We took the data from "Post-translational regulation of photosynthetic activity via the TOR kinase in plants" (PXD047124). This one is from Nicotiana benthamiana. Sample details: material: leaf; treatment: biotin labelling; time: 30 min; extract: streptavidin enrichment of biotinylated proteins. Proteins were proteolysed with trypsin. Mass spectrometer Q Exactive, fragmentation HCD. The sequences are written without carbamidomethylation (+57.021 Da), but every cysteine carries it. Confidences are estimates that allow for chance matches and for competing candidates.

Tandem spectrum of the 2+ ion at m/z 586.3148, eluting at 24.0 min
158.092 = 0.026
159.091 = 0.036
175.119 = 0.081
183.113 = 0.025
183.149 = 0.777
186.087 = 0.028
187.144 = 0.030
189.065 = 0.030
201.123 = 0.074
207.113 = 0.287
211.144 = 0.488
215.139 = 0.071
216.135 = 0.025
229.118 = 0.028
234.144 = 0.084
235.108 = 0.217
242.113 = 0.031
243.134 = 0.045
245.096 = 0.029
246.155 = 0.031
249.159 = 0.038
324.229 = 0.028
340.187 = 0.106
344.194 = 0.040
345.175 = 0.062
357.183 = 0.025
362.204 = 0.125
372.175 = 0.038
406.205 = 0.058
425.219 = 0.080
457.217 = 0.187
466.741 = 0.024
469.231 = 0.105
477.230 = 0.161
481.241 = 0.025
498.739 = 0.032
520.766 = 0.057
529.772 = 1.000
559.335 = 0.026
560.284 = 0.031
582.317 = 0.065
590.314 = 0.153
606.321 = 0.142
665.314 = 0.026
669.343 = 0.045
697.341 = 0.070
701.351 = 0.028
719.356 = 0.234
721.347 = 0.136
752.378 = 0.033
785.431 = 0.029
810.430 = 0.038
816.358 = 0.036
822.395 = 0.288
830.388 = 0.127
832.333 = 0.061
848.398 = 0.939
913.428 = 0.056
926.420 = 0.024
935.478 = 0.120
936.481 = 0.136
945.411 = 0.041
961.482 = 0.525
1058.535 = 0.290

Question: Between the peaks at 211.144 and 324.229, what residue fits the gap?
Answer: A difference of 113.085 is observed; it matches leucine or isoleucine (L/I), residue mass 113.084.

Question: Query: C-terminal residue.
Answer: K, lysine.

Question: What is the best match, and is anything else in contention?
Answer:
1. IPIEEIDQSK 0.99

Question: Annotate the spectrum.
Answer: {"a(2)": 183.15, "int(ID-CO)": 201.12, "b(2)": 211.14, "int(IE-CO)": 215.14, "y(2)-H2O": 216.14, "int(ID)": 229.12, "y(2)": 234.14, "int(IE)": 243.13, "b(3)": 324.23, "int(PIE)": 340.19, "y(3)-H2O": 344.19, "y(3)-NH3": 345.18, "y(3)": 362.20, "int(IEE)": 372.18, "int(PIEE)": 469.23, "y(4)": 477.23, "y(8)++": 481.24, "y(9)-H2O++": 520.77, "y(9)++": 529.77, "b(5)": 582.32, "y(5)": 590.31, "int(PIEEID)": 697.34, "y(6)-H2O": 701.35, "y(6)": 719.36, "b(7)": 810.43, "y(7)-H2O": 830.39, "y(7)": 848.40, "y(8)": 961.48, "y(9)": 1058.54}

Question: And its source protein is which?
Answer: Ferredoxin--nitrite reductase, chloroplastic (LOC104226228, A0A1U7WQE3, Nicotiana sylvestris), residues 96 to 105; number of other genes with the same peptide: 3.

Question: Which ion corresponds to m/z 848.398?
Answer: Ion y(7) is the peak at m/z 848.398: the last 7 residues (EEIDQSK), charge 1+.

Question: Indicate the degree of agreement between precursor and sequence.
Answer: The error is +1.6 ppm, given a calculated m/z of 586.3139.

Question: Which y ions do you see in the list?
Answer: y2, y3, y4, y5, y6, y7, y8 and y9.